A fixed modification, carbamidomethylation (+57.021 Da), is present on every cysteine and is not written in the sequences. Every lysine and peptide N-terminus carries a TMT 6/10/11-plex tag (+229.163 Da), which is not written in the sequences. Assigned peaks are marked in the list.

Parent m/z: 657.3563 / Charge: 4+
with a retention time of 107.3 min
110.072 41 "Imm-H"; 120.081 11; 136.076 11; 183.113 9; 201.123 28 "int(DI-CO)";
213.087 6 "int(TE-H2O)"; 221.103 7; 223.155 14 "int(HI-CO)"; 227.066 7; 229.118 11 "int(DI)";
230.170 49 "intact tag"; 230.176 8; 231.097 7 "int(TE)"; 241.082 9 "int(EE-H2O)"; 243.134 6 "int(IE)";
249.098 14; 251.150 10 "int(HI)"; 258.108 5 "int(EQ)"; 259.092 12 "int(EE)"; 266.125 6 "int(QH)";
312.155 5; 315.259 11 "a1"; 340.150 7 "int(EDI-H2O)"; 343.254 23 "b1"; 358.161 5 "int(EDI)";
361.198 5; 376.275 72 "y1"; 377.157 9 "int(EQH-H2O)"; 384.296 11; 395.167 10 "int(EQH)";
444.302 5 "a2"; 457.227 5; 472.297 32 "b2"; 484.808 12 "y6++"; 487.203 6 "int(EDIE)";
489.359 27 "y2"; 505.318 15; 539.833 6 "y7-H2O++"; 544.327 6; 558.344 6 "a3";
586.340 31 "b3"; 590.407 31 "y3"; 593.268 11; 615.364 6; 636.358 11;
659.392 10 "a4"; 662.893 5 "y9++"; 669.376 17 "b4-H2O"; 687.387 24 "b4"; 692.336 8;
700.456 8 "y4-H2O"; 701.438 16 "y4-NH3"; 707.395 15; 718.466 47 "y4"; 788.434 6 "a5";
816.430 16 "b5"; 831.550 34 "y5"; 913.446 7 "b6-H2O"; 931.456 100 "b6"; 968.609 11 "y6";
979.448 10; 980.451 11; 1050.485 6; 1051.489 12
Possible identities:
1) LENTEDIEEVEQHIQTIK	very high, 99%
Modified residues: only the fixed ones
Backbone bonds with an ion: 13 of 17
Species: Homo sapiens
Observed mass: 2625.396 Da
Residues the ladder does not order: I7-E9, V10-Q12

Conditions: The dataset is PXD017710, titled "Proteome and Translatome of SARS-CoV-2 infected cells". The sample was taken from Homo sapiens. The peptides result from digestion with trypsin. MS instrument: Q Exactive HF | fragmentation: HCD.